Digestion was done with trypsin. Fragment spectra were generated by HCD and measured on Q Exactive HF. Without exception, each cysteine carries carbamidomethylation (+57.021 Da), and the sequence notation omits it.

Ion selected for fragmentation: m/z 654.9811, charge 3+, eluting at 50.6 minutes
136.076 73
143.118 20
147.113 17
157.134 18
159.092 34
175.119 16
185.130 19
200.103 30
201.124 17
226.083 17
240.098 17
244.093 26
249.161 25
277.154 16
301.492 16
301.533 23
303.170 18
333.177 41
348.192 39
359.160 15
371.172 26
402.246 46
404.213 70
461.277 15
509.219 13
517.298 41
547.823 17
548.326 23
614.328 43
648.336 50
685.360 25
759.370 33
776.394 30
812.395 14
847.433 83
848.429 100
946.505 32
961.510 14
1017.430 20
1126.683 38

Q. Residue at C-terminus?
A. Lysine, symbol K.

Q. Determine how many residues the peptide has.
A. Number of residues: 17.

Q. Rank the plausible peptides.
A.
1. WTTEQQNEVAQMIAGEK 99%

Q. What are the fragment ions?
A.
m/z 147.113: y1
m/z 159.092: imm W
m/z 333.177: y3
m/z 371.172: b3-H2O
m/z 404.213: y4
m/z 517.298: y5
m/z 648.336: y6
m/z 759.370: y7-NH3
m/z 776.394: y7
m/z 847.433: y8
m/z 946.505: y9
m/z 1017.430: b8

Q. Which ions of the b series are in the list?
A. b8.

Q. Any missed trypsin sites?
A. No site was missed.

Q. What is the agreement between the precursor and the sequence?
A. Theoretical m/z = 654.9790, thus error = +3.1 ppm.

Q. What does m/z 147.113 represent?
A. m/z: 147.113 | Ion: y1 | Description: the last residue (K), charge 1+